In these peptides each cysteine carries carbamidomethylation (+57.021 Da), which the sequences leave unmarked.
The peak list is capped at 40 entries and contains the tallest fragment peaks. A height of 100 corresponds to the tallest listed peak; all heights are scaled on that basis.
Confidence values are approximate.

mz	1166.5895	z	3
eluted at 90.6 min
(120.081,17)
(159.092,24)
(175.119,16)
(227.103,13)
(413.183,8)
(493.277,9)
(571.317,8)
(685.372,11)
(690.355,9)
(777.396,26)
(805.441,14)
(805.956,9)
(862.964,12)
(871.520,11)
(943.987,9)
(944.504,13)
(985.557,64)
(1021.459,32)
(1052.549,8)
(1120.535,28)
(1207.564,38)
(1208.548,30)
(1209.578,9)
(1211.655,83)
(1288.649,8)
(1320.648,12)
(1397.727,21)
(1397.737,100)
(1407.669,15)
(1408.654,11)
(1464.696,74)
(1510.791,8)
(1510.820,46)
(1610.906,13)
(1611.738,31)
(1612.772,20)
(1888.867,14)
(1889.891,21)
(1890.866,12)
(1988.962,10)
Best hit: AVVHTHLLNPEWLVNYFGSLSVEDSLECLR
Confidence: 99%
Modified residues: only the fixed ones; Monoisotopic mass: 3496.7449 Da; Precursor mass error: +0.5 ppm; Bonds covered: 16 of 29; Source protein: Clathrin heavy chain 1 (CLTC, Q00610); Order not fixed by the main ion series: A1-L8, P10-E11, N15-Y16, E23-D24, L26-L29
Fragment annotation: 1397.737 b12, 1211.655 b11, 1464.696 y13, 985.557 b9, 1510.820 b13, 1207.564 y10, 1021.459 y8, 1611.738 y14, 1120.535 y9, 777.396 y6, 159.092 imm(W), 120.081 imm(F), 175.119 y1, 1407.669 y12, 1888.867 y16, 805.441 b14++, 227.103 internal PE, 1320.648 y11, 871.520 b8, 493.277 b9++, 943.987 b16++, 690.355 y5, 413.183 internal PEW

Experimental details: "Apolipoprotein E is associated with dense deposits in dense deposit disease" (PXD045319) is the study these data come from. Sampled organism(s): Homo sapiens. Digestion of the proteins employed trypsin.